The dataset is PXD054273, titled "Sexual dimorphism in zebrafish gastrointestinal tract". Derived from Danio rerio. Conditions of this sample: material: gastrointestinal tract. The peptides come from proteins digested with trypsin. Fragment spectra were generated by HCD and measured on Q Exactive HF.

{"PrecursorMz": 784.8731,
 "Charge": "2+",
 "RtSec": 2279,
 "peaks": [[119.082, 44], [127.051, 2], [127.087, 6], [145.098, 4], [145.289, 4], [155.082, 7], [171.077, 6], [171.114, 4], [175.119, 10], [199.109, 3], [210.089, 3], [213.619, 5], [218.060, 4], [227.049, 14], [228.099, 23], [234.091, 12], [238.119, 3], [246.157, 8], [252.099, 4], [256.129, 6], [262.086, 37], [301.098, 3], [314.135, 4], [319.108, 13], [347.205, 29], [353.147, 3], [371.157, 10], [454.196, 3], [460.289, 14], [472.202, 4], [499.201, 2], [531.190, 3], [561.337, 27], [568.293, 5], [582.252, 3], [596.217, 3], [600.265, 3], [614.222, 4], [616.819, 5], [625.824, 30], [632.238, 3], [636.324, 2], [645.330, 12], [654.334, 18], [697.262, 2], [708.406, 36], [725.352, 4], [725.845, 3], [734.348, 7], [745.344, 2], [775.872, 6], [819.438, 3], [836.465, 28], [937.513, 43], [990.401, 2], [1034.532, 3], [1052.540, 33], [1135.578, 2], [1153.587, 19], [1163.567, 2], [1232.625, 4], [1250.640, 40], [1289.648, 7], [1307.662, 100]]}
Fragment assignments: 175.12 = y1 +R, 246.16 = y2 +A, 347.21 = y3 +T, 460.29 = y4 +I, 561.34 = y5 +T, 708.41 = y6 +F, 836.47 = y7 +Q, 937.51 = y8 +T, 1052.54 = y9 +D, 1153.59 = y10 +T, 1250.64 = y11 +P, 625.82 = y11^2+, 1307.66 = y12 +G, 654.33 = y12^2+, 734.35 = y13^2+ +C(cam), 262.09 = b2 +TC(cam), 319.11 = b3 +G, 632.24 = b6 +PTD, 819.44 = y7-NH3, 1034.53 = y9-H2O, 1135.58 = y10-H2O, 568.29 = y10-H2O^2+, 1232.63 = y11-H2O, 616.82 = y11-H2O^2+, 1289.65 = y12-H2O, 645.33 = y12-H2O^2+, 725.35 = y13-H2O^2+, 301.10 = b3-H2O, 499.20 = b5-H2O, 614.22 = b6-H2O, 990.40 = b9-H2O, 234.09 = a2, 775.87 = precursor-H2O^2+, 127.09 = int. GP-CO, 155.08 = int. GP, 171.11 = int. PT-CO, 199.11 = int. PT, 218.06 = int. C(cam)G, 238.12 = int. GPT-H2O, 256.13 = int. GPT, 314.14 = int. PTD, 371.16 = int. GPTD
Potential peptides:
1. TC(cam)GPTDTQFTITAR (prob. 99%)
Modified residues: carbamidomethylation on C2 | Elemental formula: C65H105N19O24S | Precursor error: +1.0 ppm | Matched intensity: 81% | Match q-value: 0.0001 | Species: Danio rerio